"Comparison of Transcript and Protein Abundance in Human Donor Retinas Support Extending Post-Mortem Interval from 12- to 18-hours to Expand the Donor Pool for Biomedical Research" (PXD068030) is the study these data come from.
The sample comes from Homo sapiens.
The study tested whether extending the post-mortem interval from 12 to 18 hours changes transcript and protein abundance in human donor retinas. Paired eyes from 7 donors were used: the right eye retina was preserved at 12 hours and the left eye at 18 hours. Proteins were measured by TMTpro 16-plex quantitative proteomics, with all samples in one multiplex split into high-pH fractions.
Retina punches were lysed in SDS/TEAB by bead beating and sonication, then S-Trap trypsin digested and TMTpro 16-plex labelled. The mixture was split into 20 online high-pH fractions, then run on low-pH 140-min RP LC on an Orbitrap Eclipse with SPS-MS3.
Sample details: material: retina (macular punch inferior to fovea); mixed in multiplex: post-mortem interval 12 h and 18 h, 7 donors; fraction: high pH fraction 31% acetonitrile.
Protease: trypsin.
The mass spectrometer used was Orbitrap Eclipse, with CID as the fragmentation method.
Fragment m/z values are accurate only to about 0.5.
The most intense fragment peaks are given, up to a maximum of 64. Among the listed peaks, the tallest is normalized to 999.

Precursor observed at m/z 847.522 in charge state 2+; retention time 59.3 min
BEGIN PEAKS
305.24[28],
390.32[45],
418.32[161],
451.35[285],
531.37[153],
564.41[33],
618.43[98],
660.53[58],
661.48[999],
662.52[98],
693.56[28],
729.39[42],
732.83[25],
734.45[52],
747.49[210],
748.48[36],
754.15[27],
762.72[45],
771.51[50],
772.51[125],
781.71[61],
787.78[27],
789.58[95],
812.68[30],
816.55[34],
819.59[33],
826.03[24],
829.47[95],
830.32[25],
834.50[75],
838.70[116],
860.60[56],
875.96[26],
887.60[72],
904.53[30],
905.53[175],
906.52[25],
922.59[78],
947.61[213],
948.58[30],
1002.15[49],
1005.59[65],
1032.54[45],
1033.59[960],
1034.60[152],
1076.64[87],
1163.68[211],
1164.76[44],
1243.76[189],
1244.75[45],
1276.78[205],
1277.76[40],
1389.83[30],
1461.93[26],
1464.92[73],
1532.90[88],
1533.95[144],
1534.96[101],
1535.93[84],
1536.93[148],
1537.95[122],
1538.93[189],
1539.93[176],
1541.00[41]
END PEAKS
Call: [TMTpro]-LLSESAQPLK[TMTpro] (very strong, 99%)
Formula: C64[13C]14H134N14[15N]4O22; Monoisotopic mass: 1693.0271 Da; Backbone bonds with an ion: 9 of 9; Species: Homo sapiens; Neutral mass: 1693.029 Da; Order not fixed by the main ion series: none
Ions assigned: 390.32 a1; 418.32 b1; 451.35 y1; 531.37 b2; 564.41 y2; 618.43 b3; 661.48 y3; 662.52 y3 iso1; 729.39 b4-H2O; 747.49 b4; 748.48 b4 iso1; 771.51 y4-H2O; 772.51 y4-NH3; 789.58 y4; 816.55 b5-H2O; 834.50 b5; 838.70 precursor-H2O++; 860.60 y5; 887.60 b6-H2O; 905.53 b6; 906.52 b6 iso1; 947.61 y6; 948.58 y6 iso1; 1005.59 a7; 1033.59 b7; 1034.60 b7 iso1; 1076.64 y7; 1163.68 y8; 1164.76 y8 iso1; 1243.76 b9; 1244.75 b9 iso1; 1276.78 y9; 1277.76 y9 iso1